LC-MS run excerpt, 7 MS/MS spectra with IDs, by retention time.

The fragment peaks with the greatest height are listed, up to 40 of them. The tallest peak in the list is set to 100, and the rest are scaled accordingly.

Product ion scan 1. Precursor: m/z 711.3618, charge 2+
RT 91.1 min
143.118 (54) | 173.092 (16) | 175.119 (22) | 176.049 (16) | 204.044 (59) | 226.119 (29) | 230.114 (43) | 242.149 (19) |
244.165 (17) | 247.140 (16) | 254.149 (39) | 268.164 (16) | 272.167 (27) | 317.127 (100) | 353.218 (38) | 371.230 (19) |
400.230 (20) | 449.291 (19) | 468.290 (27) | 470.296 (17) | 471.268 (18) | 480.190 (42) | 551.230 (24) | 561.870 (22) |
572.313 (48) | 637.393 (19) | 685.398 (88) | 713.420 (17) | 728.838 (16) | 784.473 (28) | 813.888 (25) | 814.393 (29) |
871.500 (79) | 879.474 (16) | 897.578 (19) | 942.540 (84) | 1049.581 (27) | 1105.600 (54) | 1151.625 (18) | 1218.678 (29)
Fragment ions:
mz,ion
173.092,int TA
175.119,y1
176.049,a1
204.044,b1
226.119,int QP
317.127,b2
371.230,int ASVL
400.230,y3
471.268,y4
480.190,b3
551.230,b4
572.313,y5
685.398,y6
784.473,y7
871.500,y8
942.540,y9
1105.600,y10
1218.678,y11
Peptide candidates: {"(+43.01)-C(+57.02)LYASVLTAQPR": 0.99}

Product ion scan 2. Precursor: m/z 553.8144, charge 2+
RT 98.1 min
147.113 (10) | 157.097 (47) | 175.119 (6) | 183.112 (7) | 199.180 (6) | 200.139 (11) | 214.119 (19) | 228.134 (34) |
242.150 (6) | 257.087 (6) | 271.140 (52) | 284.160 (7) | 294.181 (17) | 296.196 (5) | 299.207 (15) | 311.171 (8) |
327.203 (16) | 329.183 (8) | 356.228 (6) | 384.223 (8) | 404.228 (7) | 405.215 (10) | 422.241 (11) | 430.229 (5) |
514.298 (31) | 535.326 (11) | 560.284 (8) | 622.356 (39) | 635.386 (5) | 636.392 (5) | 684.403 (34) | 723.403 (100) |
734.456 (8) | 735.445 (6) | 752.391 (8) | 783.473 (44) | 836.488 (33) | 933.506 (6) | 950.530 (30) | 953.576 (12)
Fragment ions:
mz,ion
147.113,y1
157.097,b1
200.139,int NI-CO
228.134,int NI
242.150,int LQ
271.140,b2
294.181,y2
311.171,int NIT-H2O
329.183,int NIT
356.228,a3
384.223,b3
404.228,y3-H2O
405.215,y3-NH3
422.241,y3
430.229,int TSLQ
535.326,y4
622.356,y5
723.403,y6
836.488,y7
933.506,y8-NH3
950.530,y8
Peptide candidates: {"(+43.01)-LNITSLQFK": 0.99}

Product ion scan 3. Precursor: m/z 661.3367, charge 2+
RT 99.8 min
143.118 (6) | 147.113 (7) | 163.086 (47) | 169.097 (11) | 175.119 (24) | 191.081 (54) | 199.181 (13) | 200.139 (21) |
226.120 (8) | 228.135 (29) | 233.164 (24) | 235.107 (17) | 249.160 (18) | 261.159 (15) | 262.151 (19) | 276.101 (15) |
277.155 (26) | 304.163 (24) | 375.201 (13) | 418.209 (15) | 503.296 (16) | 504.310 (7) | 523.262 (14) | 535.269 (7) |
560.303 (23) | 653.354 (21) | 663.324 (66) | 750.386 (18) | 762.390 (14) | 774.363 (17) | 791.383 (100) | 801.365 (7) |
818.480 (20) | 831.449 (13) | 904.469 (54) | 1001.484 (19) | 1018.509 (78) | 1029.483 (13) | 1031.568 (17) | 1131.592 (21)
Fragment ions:
mz,ion
163.086,a1
175.119,y1
191.081,b1
200.139,int LN-CO
228.135,int LN
262.151,y2
304.163,b2
418.209,b3
503.296,y4
663.324,y5
774.363,y6-NH3
791.383,y6
801.365,b6-H2O
904.469,y7
1001.484,y8-NH3
1018.509,y8
1131.592,y9
Peptide candidates: {"(+43.01)-FLNIQC(+57.02)QLSR": 0.99}

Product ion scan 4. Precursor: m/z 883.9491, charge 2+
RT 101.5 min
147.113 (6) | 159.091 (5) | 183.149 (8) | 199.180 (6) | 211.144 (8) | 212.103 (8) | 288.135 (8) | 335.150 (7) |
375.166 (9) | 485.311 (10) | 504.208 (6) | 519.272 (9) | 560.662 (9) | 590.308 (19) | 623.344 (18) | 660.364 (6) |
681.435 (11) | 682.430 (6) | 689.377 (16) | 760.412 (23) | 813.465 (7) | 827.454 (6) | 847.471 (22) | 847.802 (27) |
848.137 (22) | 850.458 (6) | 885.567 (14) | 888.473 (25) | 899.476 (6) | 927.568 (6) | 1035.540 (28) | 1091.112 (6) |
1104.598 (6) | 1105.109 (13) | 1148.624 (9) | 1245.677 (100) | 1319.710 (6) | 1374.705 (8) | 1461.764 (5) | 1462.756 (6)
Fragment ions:
mz,ion
183.149,int PL-CO
211.144,int PL
288.135,b3-H2O
335.150,y2
375.166,b4-H2O
504.208,b5-H2O
519.272,y4
590.308,y5
623.344,y11++
689.377,y6
760.412,y7
888.473,y8
1035.540,y9
1148.624,y10
1245.677,y11
1461.764,y13
1462.756,y13 isotope
Peptide candidates: {"ASFSQ(+0.98)PLFQAVAAIC(+57.02)R": 0.99}

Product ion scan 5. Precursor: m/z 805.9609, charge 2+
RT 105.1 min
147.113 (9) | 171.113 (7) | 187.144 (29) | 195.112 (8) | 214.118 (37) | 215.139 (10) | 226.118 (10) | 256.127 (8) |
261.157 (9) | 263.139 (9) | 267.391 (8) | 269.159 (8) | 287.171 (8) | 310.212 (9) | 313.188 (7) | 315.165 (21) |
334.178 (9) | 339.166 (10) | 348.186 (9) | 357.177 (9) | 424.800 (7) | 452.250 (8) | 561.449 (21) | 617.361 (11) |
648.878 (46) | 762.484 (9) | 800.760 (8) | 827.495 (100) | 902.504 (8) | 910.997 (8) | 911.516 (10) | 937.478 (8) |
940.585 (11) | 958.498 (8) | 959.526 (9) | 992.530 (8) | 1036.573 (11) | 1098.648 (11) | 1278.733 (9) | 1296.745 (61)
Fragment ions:
mz,ion
147.113,y1
171.113,int LG
187.144,int LT-CO
214.118,b2
215.139,int LT
256.127,int PTG
261.157,y3
287.171,a3
315.165,b3
348.186,y4
357.177,int TPTG
617.361,y7
648.878,y14++
827.495,y9
940.585,y10
1098.648,y12
1278.733,y14-H2O
1296.745,y14
Peptide candidates: {"(+43.01)-GLTPTGTLPLGVLSGGK": 0.99}

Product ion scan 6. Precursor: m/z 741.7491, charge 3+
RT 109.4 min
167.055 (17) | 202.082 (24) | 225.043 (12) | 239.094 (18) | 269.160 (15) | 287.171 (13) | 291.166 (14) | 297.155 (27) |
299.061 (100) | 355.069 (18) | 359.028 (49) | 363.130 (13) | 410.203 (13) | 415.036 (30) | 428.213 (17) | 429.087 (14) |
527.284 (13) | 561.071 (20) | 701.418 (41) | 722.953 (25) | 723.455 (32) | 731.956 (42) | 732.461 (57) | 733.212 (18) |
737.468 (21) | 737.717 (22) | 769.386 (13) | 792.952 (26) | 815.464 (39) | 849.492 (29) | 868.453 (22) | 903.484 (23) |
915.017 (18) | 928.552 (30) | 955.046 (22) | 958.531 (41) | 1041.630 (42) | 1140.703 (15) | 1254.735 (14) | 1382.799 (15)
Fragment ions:
mz,ion
202.082,b2
287.171,a3
291.166,y3
297.155,b3-H2O
428.213,int PATSA
527.284,int PATSAV
701.418,y7
815.464,y8
928.552,y9
955.046,y19++
1041.630,y10
1140.703,y11
1254.735,y12
1382.799,y13
Peptide candidates: {"(+43.01)-ASIPATSAVQNVLINPSLIGSK": 0.90}

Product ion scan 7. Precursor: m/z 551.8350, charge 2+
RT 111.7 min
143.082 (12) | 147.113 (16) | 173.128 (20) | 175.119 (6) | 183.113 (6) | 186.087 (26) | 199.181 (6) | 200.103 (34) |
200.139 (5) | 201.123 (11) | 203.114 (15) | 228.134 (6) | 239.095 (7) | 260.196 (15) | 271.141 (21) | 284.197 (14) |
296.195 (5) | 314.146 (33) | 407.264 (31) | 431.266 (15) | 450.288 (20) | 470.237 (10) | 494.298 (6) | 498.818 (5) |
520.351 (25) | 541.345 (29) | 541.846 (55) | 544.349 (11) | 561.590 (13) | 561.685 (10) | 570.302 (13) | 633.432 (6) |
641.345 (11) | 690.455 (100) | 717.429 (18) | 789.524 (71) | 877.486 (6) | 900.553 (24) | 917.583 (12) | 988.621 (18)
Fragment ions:
mz,ion
147.113,y1
186.087,b2
200.103,int AQ
200.139,int QV-CO
228.134,int QV
260.196,y2
284.197,int GLL
314.146,b3
407.264,y3
431.266,int GLLF
470.237,b5
520.351,y4
633.432,y5
690.455,y6
789.524,y7
900.553,y8-NH3
917.583,y8
988.621,y9
Peptide candidates: {"(+43.01)-AAQVGLLFLK": 0.99}

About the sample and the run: Source species: Homo sapiens. Sample details: strain: NB4; material: cells; medium: RPMI-1640; method: label-free nanoLC-MS/MS, Q Exactive, Top10 HCD. Protein cleavage by trypsin. Which fragmentation method? HCD.